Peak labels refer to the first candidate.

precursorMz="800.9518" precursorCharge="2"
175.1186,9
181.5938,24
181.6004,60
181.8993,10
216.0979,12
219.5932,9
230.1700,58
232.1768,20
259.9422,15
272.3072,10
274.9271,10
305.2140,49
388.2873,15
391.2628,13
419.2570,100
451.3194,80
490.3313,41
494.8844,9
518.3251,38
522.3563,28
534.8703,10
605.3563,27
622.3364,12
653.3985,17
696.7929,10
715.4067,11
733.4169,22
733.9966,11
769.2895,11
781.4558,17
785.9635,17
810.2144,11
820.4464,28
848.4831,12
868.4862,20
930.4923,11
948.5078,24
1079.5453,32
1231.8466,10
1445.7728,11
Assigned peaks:
mz,ion
451.32,y1 +K(tmtpro)
522.36,y2 +A
653.40,y3 +M
781.46,y4 +Q
868.49,y5 +S
419.26,b1 +(tmtpro)-N
518.33,b2 +V
605.36,b3 +S
733.42,b4 +Q
820.45,b5 +S
948.51,b6 +Q
1079.55,b7 +M
715.41,b4-H2O
930.49,b6-H2O
391.26,a1
490.33,a2
216.10,internal-SQ
305.21,whole tag
Peptide call: (tmtpro)-NVSQSQMAK(tmtpro) (almost certain)
Modifications: a TMTpro tag on the N-terminus and a TMTpro tag on K9
Backbone bonds with an ion: 8 of 8
Order taken from the database: none

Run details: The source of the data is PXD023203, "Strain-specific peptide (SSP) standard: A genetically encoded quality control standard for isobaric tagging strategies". Sample: Mus musculus. Enzyme: trypsin. Setup: Orbitrap Eclipse, HCD.